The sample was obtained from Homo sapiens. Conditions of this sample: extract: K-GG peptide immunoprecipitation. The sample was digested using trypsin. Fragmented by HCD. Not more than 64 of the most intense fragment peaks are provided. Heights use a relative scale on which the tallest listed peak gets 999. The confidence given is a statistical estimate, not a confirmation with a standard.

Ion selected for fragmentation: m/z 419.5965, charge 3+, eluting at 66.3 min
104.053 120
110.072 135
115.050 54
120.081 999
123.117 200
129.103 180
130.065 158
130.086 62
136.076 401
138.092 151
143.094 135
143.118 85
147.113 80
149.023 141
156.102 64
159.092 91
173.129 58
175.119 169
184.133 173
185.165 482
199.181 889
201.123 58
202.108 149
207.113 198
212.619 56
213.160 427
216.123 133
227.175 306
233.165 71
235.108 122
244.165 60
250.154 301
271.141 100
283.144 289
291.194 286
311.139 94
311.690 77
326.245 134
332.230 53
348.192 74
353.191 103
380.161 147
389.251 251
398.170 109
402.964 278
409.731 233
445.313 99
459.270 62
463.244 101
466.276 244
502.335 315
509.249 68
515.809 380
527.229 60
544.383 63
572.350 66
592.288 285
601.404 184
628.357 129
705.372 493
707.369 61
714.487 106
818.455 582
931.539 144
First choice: LIVLLLEC[Carbamidomethyl]KR
Match confidence: 0.99
PTMs: carbamidomethylation on C8; Theoretical neutral mass: 1255.7686 Da; Precursor error: -0.7 ppm; Intensity explained: 33%; Protein match: Mitotic checkpoint serine/threonine-protein kinase BUB1 (BUB1, O43683); Location: 1073-1082; Species: Homo sapiens; Measured neutral mass: 1255.768 Da; Residues the ladder does not order: C8-K9
Fragment ions:
175.119 → y1
463.244 → y3
592.288 → y4
705.372 → y5
353.191 → y5++
818.455 → y6
409.731 → y6++
931.539 → y7
466.276 → y7++
515.809 → y8++
572.350 → y9++
227.175 → b2
326.245 → b3
199.181 → a2